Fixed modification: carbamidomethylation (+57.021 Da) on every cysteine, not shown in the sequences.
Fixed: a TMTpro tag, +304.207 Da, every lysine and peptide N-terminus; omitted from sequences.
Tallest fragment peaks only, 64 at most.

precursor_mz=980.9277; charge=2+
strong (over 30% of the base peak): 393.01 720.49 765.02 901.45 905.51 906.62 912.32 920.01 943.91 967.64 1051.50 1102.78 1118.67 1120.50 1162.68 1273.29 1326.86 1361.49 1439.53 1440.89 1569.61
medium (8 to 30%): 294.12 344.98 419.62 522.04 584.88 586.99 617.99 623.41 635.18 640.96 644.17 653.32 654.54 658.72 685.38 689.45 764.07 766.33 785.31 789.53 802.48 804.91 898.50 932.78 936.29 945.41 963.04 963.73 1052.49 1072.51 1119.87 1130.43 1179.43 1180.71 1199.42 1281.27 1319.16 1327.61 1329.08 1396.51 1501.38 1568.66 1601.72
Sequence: SSSSEEASQELESDDG
ID confidence: 0.90
Could also be: none in contention
Mods: only the fixed ones | Elemental formula: C70[13C]7H122N18[15N]2O39 | Precursor mass error: +2.8 ppm | Explained intensity: 15% | Organism: Mus musculus | Precursor neutral mass: 1959.841 Da
Fragment matches:
mz,ion
393.01,y4
522.04,y5
635.18,y6
653.32,b4
764.07,y7
1051.50,b8-H2O
1179.43,y11
1439.53,b11
1568.66,b12
1569.61,y15

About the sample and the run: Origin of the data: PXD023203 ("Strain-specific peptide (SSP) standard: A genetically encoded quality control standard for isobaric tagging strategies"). The sample under study is from Mus musculus. Recorded for this sample: material: liver; mixed channels: liver from 8 mouse strains (129S1/SvImJ, A/J, C57BL/6J, CAST/EiJ, NOD/ShiLtJ, NZO/HlLtJ, PWK/PhJ, WSB/EiJ). Digestion: trypsin. For these measurements the instrument was Orbitrap Eclipse and fragmentation was done by CID. Fragment masses are of low resolution, good to about 0.5 m/z.